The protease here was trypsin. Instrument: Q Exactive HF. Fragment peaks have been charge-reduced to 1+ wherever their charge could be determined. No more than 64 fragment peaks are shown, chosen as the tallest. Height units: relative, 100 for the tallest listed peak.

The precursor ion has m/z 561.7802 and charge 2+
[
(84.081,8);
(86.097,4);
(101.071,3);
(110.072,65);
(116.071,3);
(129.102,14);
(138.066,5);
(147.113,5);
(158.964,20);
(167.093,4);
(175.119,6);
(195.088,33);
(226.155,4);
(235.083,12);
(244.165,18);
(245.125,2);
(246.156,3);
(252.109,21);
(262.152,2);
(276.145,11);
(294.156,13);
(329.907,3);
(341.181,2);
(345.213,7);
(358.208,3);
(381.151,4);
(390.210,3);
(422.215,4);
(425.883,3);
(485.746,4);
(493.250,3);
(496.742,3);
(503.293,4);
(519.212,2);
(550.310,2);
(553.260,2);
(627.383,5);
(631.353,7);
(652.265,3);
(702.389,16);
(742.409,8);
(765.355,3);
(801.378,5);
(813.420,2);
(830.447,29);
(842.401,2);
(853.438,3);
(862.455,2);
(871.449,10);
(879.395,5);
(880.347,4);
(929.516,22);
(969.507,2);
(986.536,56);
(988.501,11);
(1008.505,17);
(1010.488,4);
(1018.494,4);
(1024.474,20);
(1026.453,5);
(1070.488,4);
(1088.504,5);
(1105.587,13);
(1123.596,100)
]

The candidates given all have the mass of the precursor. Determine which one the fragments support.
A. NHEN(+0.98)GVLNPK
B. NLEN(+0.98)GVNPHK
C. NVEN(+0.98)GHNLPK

Candidate A. Compare the matched b and y ions: 12 for A, 2 for B and 5 for C.

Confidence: high
What each peak is: 147.113 y(1), 244.165 y(2), 358.208 y(3), 627.383 y(6), 742.409 y(7), 871.449 y(8), 1008.505 y(9), 252.109 b(2), 381.151 b(3), 652.265 b(6), 765.355 b(7), 879.395 b(8), 129.102 y(1)-H2O, 226.155 y(2)-H2O, 341.181 y(3)-NH3, 853.438 y(8)-H2O, 235.083 b(2)-NH3, 84.081 imm K-NH3, 86.097 imm L/I, 110.072 imm H